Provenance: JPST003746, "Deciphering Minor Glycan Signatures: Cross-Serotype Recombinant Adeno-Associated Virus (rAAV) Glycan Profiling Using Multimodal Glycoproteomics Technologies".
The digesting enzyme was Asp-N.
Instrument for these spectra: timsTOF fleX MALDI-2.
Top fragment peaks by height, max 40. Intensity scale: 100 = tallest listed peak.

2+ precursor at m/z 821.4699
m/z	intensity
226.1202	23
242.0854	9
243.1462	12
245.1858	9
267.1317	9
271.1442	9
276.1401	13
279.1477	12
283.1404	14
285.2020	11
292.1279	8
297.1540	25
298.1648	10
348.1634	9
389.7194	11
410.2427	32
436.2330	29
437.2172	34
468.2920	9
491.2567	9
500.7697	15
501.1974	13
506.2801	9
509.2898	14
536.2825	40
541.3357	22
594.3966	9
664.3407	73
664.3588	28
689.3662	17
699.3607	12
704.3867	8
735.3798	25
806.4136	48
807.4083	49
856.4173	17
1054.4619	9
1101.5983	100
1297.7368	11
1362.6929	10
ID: DAIHVGAAAPVVPQALI, high, 90%
Modifications: none; Chemical formula: C75H124N20O21; Calculated monoisotopic mass: 1640.9250 Da; Precursor mass error: +0.2 ppm; Intensity explained: 52%; Cleavages seen: 7 of 16; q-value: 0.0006; Neutral mass: 1640.925 Da
Labelled peaks: 226.1202 is internal-PQ; 245.1858 is y_2; 297.1540 is internal-PQA; 410.2427 is internal-PQAL; 437.2172 is b_4; 536.2825 is b_5; 541.3357 is y_5; 664.3407 is b_7; 735.3798 is b_8; 806.4136 is b_9; 1101.5983 is b_12